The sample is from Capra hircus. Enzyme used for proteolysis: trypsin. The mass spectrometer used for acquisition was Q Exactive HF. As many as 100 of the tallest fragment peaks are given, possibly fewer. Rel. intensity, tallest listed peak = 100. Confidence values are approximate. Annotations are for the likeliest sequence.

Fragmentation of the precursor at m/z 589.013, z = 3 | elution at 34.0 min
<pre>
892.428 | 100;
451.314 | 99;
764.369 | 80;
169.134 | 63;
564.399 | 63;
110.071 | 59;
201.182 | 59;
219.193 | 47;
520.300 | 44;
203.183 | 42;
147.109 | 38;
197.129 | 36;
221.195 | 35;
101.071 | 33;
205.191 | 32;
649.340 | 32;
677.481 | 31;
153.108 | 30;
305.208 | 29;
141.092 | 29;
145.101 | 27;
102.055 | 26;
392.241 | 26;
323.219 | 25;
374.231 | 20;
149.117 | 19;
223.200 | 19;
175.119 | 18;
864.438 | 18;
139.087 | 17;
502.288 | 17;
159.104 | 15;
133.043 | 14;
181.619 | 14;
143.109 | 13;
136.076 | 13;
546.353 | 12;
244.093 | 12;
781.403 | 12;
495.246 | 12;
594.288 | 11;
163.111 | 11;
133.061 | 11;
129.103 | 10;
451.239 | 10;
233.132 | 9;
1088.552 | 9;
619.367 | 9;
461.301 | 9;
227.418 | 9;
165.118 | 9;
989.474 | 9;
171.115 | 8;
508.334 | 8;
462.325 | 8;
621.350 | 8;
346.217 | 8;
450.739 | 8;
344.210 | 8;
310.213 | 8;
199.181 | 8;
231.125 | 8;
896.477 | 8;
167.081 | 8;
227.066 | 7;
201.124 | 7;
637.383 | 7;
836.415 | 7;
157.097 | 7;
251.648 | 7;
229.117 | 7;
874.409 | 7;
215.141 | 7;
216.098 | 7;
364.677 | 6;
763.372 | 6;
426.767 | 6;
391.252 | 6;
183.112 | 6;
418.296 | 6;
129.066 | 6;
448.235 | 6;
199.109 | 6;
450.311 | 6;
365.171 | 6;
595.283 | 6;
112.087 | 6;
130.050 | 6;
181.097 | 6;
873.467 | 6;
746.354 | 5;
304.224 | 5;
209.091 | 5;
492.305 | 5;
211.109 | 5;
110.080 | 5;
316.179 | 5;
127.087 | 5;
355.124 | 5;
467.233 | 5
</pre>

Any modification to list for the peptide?
Yes, the peptide is modified: an iTRAQ 8-plex tag on the N-terminus and an iTRAQ 8-plex tag on K10.

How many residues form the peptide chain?
The peptide has 10 residues.

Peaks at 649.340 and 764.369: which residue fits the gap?
The residue mass of aspartate (D) is 115.027, which matches the gap of 115.029.

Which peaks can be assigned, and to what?
451.314 y1, 564.399 y2, 677.481 y3, 392.241 b1, 520.300 b2, 649.340 b3, 764.369 b4, 892.428 b5, 989.474 b6, 1088.552 b7, 502.288 b2-H2O, 746.354 b4-H2O, 874.409 b5-H2O, 492.305 a2, 621.350 a3, 310.213 internal-PVI, 101.071 immonium Q, 102.055 immonium E, 305.208 tag ion

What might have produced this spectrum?
(itraq8)-SQEDQPVIIK(itraq8)
Confidence: 99%

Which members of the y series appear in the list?
y1, y2 and y3.

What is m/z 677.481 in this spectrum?
It is y3 at m/z 677.481: the last 3 residues (IIK), charge 1+.